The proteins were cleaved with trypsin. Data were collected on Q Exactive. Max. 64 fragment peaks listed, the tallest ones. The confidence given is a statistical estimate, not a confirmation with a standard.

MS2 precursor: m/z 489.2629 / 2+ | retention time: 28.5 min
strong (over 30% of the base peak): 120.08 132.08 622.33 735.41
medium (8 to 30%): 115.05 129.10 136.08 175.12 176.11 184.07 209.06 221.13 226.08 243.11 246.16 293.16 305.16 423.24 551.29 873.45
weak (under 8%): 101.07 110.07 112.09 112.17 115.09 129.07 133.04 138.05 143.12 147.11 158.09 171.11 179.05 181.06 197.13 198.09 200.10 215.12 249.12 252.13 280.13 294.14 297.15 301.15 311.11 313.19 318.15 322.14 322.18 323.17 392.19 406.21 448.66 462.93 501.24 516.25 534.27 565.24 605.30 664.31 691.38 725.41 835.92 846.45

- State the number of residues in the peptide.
  8 amino acid residues.

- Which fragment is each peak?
  - 101.07: Imm-Q
- 112.09: Imm-R-NH3
- 120.08: Imm-F
- 158.09: y(1)-NH3+
- 175.12: y(1)+
- 200.10: AQ internal
- 215.12: a(2)+
- 221.13: TF-CO internal
- 226.08: b(2)-NH3+
- 243.11: b(2)+
- 249.12: TF internal
- 301.15: AQT internal
- 305.16: y(2)-NH3+
- 313.19: QIA internal
- 322.18: y(2)+
- 406.21: y(3)-NH3+
- 423.24: y(3)+
- 534.27: y(4)-NH3+
- 551.29: y(4)+
- 605.30: y(5)-NH3+
- 622.33: y(5)+
- 735.41: y(6)+
- 846.45: y(7)-NH3+

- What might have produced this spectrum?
  NQIAQTFR (99%)

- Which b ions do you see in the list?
  b2.